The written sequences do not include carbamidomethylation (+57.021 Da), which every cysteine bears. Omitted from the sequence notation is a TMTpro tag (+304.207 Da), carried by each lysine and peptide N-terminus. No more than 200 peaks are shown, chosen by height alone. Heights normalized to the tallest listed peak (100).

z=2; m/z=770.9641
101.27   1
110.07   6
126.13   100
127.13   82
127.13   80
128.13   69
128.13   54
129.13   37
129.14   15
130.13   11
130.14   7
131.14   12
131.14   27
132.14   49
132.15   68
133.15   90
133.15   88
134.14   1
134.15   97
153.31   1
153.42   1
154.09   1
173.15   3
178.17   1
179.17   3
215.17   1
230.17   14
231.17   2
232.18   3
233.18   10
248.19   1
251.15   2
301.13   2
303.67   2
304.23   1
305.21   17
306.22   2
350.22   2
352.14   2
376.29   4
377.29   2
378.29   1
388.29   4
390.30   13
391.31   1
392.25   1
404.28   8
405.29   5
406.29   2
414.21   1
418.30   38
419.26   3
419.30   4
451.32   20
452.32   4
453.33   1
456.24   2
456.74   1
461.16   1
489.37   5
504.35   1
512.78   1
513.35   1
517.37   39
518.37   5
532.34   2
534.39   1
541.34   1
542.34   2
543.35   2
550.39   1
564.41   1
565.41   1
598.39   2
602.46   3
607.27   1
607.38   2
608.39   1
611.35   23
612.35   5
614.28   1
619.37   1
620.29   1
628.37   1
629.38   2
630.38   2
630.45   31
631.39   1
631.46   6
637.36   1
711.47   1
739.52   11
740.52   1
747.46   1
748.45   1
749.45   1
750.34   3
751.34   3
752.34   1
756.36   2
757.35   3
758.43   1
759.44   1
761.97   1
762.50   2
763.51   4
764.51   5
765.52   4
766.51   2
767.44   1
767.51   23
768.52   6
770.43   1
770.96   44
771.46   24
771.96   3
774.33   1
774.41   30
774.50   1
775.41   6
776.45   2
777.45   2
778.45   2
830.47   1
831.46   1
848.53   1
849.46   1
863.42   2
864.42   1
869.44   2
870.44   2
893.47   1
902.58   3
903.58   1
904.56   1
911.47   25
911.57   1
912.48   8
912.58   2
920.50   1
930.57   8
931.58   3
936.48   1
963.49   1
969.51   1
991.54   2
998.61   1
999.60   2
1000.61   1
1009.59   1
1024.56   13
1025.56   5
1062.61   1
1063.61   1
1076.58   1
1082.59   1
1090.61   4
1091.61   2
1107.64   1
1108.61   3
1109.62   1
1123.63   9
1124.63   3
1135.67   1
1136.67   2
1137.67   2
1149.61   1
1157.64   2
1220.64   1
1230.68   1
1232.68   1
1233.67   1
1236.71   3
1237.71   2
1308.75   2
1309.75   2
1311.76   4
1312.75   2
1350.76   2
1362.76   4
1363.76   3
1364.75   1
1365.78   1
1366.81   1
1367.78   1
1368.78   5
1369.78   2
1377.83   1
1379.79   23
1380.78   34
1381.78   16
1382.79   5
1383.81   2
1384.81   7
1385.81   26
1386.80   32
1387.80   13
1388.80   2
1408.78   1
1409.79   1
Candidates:
1. LVLHYCK (99%)
Elemental formula: C59[13C]14H119N13[15N]4O16S; Theoretical neutral mass: 1539.9093 Da; Bond coverage: 6 of 6; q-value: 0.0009; Organism: Homo sapiens; Observed mass: 1539.914 Da; Residues the ladder does not order: none
Identified fragments: y1 at 451.32; y2 at 611.35; y3 at 774.41; y4 at 911.47; y4^2 at 456.24; y5 at 1024.56; y5^2 at 512.78; y6 at 1123.63; b1 at 418.30; b2 at 517.37; b3 at 630.45; b4 at 767.51; b5 at 930.57; b6 at 1090.61; y4-H2O at 893.47; a1 at 390.30; a2 at 489.37; a3 at 602.46; a4 at 739.52; a5 at 902.58; a6 at 1062.61; precursor^2 at 770.96; int. LH at 251.15; int. HY at 301.13; int. VLH at 350.22; int. LHY at 414.21; int. HYC at 461.16; imm. H at 110.07; cleaved tag at 305.21; reporter at 126.13; reporter at 127.13; reporter at 127.13; reporter at 128.13; reporter at 128.13; reporter at 129.13; reporter at 129.14; reporter at 130.13; reporter at 130.14; reporter at 131.14; reporter at 131.14; reporter at 132.14; reporter at 132.15; reporter at 133.15; reporter at 133.15; reporter at 134.14; reporter at 134.15; cleaved tag M+1 at 306.22; a1 M+1 at 391.31; b1 M+1 at 419.30; y1 M+1 at 452.32; y1 M+2 at 453.33; y4^2 M+1 at 456.74; b2 M+1 at 518.37; y2 M+1 at 612.35; b3 M+1 at 631.46; a4 M+1 at 740.52; b4 M+1 at 768.52; precursor^2 M+1 at 771.46; precursor^2 M+2 at 771.96; y3 M+1 at 775.41; a5 M+1 at 903.58; y4 M+1 at 912.48; b5 M+1 at 931.58; y5 M+1 at 1025.56; a6 M+1 at 1063.61; b6 M+1 at 1091.61; y6 M+1 at 1124.63

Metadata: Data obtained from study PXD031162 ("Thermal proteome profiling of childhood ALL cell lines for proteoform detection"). Sample species: Homo sapiens. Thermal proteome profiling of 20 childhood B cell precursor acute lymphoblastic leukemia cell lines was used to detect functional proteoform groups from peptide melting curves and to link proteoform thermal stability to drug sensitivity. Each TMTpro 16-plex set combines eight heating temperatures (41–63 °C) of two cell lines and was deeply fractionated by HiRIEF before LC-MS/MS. Conditions of this sample: material: cells; health: childhood B cell precursor acute lymphoblastic leukemia; extract: soluble protein after heat treatment; fraction: 56. Protease for the digest: trypsin. MS2 spectra: HCD, acquired on Q Exactive HF.